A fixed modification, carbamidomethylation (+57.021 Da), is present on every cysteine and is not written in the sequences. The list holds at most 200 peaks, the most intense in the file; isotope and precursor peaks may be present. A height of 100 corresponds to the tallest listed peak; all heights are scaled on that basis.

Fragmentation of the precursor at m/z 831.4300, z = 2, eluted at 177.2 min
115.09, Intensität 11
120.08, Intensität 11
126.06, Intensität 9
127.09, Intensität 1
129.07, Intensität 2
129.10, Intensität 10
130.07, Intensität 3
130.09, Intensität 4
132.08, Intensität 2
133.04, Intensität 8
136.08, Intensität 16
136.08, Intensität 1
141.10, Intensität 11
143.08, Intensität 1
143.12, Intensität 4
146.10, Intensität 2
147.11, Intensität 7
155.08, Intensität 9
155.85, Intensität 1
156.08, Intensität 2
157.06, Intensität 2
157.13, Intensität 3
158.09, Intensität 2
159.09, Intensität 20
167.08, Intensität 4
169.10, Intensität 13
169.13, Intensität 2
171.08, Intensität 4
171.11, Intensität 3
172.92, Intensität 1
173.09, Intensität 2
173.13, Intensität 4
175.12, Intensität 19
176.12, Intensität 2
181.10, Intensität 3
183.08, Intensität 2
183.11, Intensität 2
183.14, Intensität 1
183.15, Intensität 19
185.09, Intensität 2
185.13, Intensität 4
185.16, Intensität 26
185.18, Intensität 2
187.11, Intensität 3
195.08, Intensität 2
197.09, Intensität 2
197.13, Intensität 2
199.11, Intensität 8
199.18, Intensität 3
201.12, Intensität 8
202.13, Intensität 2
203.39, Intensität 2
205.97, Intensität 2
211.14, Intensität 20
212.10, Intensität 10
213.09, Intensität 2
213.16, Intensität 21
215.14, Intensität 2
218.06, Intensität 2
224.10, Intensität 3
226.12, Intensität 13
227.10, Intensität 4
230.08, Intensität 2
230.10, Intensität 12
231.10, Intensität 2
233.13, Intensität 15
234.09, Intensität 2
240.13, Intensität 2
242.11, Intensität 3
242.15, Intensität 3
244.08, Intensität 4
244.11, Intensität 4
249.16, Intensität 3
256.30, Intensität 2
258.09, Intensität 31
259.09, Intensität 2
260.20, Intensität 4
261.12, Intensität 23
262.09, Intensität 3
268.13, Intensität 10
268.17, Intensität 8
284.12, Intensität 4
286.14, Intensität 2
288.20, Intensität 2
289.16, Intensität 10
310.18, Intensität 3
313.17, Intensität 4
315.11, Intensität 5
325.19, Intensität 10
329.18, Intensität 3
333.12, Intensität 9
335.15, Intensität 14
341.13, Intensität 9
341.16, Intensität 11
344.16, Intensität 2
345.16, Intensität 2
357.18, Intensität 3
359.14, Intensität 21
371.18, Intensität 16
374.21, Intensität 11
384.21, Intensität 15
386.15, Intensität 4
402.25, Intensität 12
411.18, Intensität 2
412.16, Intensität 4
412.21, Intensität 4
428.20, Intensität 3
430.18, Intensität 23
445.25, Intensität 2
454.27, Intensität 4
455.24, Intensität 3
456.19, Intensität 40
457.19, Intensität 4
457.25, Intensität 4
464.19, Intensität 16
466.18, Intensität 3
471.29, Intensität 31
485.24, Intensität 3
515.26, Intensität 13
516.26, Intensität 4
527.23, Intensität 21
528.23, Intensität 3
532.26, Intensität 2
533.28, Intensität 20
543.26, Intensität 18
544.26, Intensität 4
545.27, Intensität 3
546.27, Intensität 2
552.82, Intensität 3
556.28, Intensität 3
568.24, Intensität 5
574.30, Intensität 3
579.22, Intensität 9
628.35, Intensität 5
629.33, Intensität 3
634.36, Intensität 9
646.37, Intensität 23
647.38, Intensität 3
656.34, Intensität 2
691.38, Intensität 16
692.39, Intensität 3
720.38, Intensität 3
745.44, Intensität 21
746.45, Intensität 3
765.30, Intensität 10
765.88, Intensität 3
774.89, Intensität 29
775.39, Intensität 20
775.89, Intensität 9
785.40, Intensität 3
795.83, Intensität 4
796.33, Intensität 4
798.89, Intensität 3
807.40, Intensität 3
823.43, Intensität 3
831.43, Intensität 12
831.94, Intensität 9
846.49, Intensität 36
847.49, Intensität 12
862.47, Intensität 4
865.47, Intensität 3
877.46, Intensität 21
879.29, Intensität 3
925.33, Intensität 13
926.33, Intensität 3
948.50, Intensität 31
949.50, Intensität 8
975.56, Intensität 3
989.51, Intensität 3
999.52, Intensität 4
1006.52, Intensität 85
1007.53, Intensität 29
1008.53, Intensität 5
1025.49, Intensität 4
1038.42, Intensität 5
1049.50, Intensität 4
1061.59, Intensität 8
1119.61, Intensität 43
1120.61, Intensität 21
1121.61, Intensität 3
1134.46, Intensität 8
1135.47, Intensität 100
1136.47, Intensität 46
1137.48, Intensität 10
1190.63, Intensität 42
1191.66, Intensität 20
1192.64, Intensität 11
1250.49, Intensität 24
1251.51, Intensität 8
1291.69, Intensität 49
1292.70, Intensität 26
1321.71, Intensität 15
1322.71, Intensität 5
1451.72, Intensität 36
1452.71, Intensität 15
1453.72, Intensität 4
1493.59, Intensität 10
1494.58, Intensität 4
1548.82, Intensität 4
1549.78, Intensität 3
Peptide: IPCTALCTVLMLNR
Match probability: 0.99
Chemical formula: C70H124N20O20S3; Error: -0.5 ppm; Matched intensity: 39%; Species: Homo sapiens; Neutral mass: 1660.845 Da
Peaks accounted for:
1006.52: y8
1291.69: y11
1119.61: y9
1190.63: y10
846.49: y7
1451.72: y12
774.89: y13²⁺
1007.53: y8 M+1
1292.70: y11 M+1
646.37: y5
430.18: internal PCTA
359.14: internal PCT
1120.61: y9 M+1
745.44: y6
775.39: y13²⁺ M+1
211.14: b2
533.28: y4
183.15: a2
175.12: y1
543.26: b5
371.18: b3
1452.71: y12 M+1
515.26: a5
402.25: y3
831.43: prec²⁺
289.16: y2
775.89: y13²⁺ M+2
333.12: internal CTA
341.13: internal PCT-H2O
133.04: immonium C(cam)
1008.53: y8 M+2
628.35: a6
315.11: internal CTA-H2O
1453.72: y12 M+2
516.26: y4-NH3
544.26: b5 M+1
765.88: y13-H2O²⁺
1121.61: y9 M+2
647.38: y5 M+1
445.25: internal TVLM
158.09: y1-NH3
656.34: b6
345.16: internal ALC
176.12: y1 M+1

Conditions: Sample source (organism): Homo sapiens. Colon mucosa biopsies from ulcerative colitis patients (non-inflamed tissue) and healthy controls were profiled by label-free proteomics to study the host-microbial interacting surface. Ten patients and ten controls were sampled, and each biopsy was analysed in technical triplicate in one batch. Biopsies homogenized in sodium deoxycholate buffer, FASP trypsin digestion, ethyl acetate phase inversion cleanup; nanoLC C18 50 cm column, 225 min gradient, Q Exactive Plus positive mode DDA top12, technical triplicates. The sample: material: colon mucosa biopsy (sigmoid); clinical group: healthy control; method: nanoLC C18, Q Exactive Plus, positive DDA, label-free. Proteolysis was carried out with trypsin. The experiment used HCD for fragmentation.